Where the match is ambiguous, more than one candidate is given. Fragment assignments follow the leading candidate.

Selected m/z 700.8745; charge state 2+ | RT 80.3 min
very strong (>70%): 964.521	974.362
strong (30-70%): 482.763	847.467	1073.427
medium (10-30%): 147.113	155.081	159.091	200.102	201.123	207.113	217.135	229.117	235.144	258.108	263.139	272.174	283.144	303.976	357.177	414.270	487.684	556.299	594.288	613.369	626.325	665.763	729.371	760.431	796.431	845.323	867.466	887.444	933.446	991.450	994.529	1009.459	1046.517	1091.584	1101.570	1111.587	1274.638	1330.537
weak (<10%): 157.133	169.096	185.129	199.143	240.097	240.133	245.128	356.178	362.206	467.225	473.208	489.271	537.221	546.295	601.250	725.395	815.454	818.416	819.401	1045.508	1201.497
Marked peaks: {"y1": 147.113, "y6": 729.371, "y8": 887.444, "y10": 1101.570, "a2": 272.174, "W immonium": 159.091}
Possible sequences:
1) WLTLSAPEIQDK	0.90
Formula: C64H101N15O20
Theoretical neutral mass: 1399.7347 Da
Share of listed intensity explained: 8%
Bond coverage: 4 of 11
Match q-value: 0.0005
Measured neutral mass: 1399.734 Da

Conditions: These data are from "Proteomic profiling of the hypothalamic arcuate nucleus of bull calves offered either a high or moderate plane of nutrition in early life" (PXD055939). Species sampled: Bos taurus. Recorded for this sample: material: hypothalamic arcuate nucleus. Digestion of the proteins employed trypsin. Instrument: Q Exactive HF; fragmentation: HCD.